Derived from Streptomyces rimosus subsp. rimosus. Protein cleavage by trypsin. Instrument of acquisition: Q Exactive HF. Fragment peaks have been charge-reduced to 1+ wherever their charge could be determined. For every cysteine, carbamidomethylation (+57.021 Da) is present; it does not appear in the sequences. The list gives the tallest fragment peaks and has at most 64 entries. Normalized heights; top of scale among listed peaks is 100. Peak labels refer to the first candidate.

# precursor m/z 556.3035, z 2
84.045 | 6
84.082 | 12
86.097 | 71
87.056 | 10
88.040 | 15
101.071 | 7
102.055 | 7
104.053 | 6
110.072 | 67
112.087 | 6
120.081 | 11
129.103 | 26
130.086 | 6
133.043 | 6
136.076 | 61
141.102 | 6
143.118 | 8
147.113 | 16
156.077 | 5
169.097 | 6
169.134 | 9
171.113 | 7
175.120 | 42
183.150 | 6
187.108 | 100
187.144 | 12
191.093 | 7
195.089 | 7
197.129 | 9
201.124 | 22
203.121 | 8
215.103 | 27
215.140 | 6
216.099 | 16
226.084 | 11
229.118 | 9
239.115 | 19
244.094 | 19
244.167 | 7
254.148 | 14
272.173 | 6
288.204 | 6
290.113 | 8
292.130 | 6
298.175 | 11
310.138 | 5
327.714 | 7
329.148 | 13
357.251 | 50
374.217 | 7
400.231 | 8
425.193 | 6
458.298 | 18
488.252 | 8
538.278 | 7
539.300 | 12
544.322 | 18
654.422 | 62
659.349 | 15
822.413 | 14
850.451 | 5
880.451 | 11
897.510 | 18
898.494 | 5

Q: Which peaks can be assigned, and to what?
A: 147.113: y1 +K, 357.251: y3 +PL, 458.298: y4 +T, 654.422: y6 +PV, 327.714: y6^2, 897.510: y8 +NE, 215.103: b2 +DV, 329.148: b3 +N, 129.103: y1-H2O, 130.086: y1-NH3, 88.040: a1, 187.108: a2, 298.175: int PVT, 84.045: immonium E-H2O, 84.082: immonium K-NH3, 86.097: immonium L/I, 87.056: immonium N, 102.055: immonium E

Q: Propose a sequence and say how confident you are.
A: DVNEPVTPLK (0.99)

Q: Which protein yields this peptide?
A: Prenyltransferase and squalene oxidase repeat protein (SRIMR7_28680, A0ABY3ZCE7), residues 259 to 268.

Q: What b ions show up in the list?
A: b2 and b3.

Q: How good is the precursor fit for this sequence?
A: Expected m/z 556.3033; deviation +0.3 ppm.

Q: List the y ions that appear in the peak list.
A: y1, y3, y4, y6 and y8.